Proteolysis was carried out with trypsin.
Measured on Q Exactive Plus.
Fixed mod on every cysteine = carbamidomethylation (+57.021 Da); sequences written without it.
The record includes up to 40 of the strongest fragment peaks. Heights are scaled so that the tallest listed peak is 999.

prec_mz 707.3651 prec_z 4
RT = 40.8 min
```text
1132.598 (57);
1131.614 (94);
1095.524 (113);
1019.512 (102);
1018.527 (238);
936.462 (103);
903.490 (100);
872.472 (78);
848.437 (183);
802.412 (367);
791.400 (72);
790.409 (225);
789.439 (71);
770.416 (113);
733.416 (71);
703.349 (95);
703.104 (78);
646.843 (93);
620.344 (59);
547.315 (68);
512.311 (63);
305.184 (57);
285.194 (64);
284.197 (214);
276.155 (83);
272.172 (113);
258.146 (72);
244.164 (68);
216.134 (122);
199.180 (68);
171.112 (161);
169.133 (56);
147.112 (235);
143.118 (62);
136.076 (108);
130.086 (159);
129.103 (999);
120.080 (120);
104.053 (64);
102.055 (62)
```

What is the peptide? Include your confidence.
- KGVSFTIDCSKPVDDKIM[Oxidation]EIASLEK (prob. 0.99)

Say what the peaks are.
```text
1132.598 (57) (unknown);
1131.614 (94) (unknown);
1095.524 (113) (b10);
1019.512 (102) (b18(2+));
1018.527 (238) (unknown);
936.462 (103) (y8);
903.490 (100) (unknown);
872.472 (78) (y8-CH4SO);
848.437 (183) (b8);
802.412 (367) (y14(2+));
791.400 (72) (unknown);
790.409 (225) (unknown);
789.439 (71) (y7);
770.416 (113) (y14-CH4SO(2+));
733.416 (71) (b7);
703.349 (95) (precursor-NH3(4+) M+1);
703.104 (78) (precursor-NH3(4+));
646.843 (93) (y11(2+));
620.344 (59) (b6);
547.315 (68) (y5);
512.311 (63) (unknown);
305.184 (57) (unknown);
285.194 (64) (b3);
284.197 (214) (unknown);
276.155 (83) (y2);
272.172 (113) (unknown);
258.146 (72) (y2-H2O);
244.164 (68) (unknown);
216.134 (122) (unknown);
199.180 (68) (unknown);
171.112 (161) (unknown);
169.133 (56) (unknown);
147.112 (235) (y1);
143.118 (62) (unknown);
136.076 (108) (unknown);
130.086 (159) (y1-NH3);
129.103 (999) (y1-H2O);
120.080 (120) (F immonium);
104.053 (64) (M immonium);
102.055 (62) (E immonium)
```
Likely co-fragmented peptide: VALLDLGNNSISAK (2+, m/z 707.90): b2 171.112, b3 284.197, y3 305.184, b5 512.311, y8 790.409, y9 903.490